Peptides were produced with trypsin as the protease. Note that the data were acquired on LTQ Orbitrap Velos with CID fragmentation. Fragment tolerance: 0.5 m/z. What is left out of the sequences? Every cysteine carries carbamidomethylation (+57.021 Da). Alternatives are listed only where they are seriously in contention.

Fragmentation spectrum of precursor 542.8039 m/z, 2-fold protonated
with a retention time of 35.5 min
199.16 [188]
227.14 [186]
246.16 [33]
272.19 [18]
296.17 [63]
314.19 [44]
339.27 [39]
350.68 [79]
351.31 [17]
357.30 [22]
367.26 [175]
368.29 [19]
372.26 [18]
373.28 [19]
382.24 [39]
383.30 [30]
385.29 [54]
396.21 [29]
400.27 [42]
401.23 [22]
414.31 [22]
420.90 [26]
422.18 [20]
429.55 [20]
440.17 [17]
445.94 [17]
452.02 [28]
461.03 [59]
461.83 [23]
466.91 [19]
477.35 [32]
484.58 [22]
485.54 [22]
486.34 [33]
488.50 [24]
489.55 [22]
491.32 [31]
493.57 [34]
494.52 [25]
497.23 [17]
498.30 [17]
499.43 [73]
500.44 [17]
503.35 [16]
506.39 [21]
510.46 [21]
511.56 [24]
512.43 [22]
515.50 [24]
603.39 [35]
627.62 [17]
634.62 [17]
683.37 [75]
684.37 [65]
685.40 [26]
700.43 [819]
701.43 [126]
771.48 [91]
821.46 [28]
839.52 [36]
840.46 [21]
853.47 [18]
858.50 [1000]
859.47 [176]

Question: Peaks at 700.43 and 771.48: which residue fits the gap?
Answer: Subtraction gives 71.05, which matches the residue mass of alanine (A) (71.04).

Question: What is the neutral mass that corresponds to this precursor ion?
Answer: Take the m/z, subtract 1.00728, multiply what remains by 2, and you get 1083.593 Da.

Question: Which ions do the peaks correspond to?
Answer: y2 at 246.16 | y6 at 603.39 | y7 at 700.43 | y8 at 771.48 | y9 at 858.50 | y10²⁺ at 486.34 | b2 at 227.14 | b3 at 314.19 | b4 at 385.29 | b9 at 839.52 | y7-NH3 at 683.37 | b3-H2O at 296.17 | b4-H2O at 367.26 | b9-H2O at 821.46 | a2 at 199.16 | a4 at 357.30 | b4-H2O iso1 at 368.29 | y7 iso1 at 701.43 | y9 iso1 at 859.47

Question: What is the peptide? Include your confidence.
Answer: IISAPAGNDVK
Certainty: high, 99%

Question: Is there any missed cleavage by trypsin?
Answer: Missed sites: 0.

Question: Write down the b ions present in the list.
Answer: b2, b3, b4 and b9.

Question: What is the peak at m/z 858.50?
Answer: The ion y9 gives the peak at m/z 858.50; it corresponds to the last 9 residues (SAPAGNDVK), charge 1+.

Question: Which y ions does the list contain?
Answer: y2, y6, y7, y8, y9 and y10.